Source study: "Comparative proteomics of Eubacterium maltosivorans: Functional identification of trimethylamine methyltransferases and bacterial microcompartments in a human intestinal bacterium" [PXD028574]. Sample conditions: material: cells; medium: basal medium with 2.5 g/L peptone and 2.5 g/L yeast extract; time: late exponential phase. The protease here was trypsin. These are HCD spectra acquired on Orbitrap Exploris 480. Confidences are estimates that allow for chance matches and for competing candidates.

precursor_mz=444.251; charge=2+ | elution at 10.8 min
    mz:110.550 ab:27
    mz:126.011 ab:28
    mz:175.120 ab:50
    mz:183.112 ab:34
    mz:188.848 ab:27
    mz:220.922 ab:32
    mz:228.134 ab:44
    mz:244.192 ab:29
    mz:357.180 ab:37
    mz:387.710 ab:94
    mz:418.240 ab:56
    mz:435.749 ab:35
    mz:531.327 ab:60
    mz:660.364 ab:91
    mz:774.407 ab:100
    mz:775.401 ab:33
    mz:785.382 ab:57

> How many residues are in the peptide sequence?
Residues: 7.

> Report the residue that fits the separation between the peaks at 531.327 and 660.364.
A gap of 129.037 fits glutamate (E), residue mass 129.043.

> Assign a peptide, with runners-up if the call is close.
LNEIKDR
Est. probability: 99%
Could also be: nothing close

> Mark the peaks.
175.120 = y(1), 228.134 = b(2), 357.180 = b(3), 387.710 = y(6) 2+, 418.240 = y(3), 531.327 = y(4), 660.364 = y(5), 774.407 = y(6)

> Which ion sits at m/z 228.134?
Ion: b(2). m/z: 228.134. Corresponds to the first 2 residues (LN), charge 1+.